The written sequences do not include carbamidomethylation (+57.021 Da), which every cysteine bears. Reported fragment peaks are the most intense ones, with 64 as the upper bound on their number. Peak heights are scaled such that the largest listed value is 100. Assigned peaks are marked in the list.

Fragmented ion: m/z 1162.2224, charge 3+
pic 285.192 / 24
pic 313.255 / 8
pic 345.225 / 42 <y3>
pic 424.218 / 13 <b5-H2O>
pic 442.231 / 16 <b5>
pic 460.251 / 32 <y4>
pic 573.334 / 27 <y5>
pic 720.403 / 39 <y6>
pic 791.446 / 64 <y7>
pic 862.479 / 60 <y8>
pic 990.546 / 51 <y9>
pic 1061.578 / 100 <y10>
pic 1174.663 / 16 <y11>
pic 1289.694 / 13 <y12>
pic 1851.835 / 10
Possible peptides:
#1 AGALELEGVWSHIAEASDEDDDIAQAAFLDAVR, 90%
Formula: C151H230N40O55; Calculated mass: 3483.6430 Da; Precursor neutral mass: 3483.645 Da; Stretches of unproven order: A1-E5, L6-D21, A31-R33

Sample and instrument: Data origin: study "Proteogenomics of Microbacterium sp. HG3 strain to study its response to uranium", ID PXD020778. Biological source: Microbacterium sp. Sample conditions: strain: HG3. The protein sample was treated with trypsin for digestion. The measurements were made on Q Exactive HF.